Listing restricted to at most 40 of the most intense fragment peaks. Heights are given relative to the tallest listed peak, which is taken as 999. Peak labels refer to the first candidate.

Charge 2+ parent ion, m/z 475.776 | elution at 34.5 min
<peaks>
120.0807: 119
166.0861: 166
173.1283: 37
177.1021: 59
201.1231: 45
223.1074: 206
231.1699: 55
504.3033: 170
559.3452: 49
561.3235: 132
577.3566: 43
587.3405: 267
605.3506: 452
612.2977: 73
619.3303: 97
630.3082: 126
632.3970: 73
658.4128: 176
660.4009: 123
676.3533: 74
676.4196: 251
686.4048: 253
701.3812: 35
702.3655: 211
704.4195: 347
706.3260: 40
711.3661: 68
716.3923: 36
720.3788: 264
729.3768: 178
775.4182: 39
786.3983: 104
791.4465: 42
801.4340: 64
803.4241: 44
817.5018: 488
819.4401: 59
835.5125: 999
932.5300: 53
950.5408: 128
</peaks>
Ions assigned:
231.1699  y2 +VL
835.5125  y7
619.3303  b5
720.3788  b6 +T
819.4401  b7 +V
817.5018  y7-H2O
702.3655  b6-H2O
801.4340  b7-H2O
791.4465  a7
950.5408  precursor
504.3033  int(PRIH)
605.3506  int(PRIHT)
704.4195  int(PRIHTV)
Peptide candidates:
1) DPRIHTVL | more likely than not
2) LDRPHTVL | less likely

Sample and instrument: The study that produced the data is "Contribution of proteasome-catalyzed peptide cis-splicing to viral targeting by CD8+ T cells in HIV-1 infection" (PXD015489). Organism: Homo sapiens. Sample conditions: strain: C8166; material: T cell line cells; treatment: HIV-1 IIIB infection; extract: HLA class I-bound peptides (W6/32 immunoprecipitation). No protease step here; the peptides were measured undigested. The data come from Orbitrap Fusion Lumos.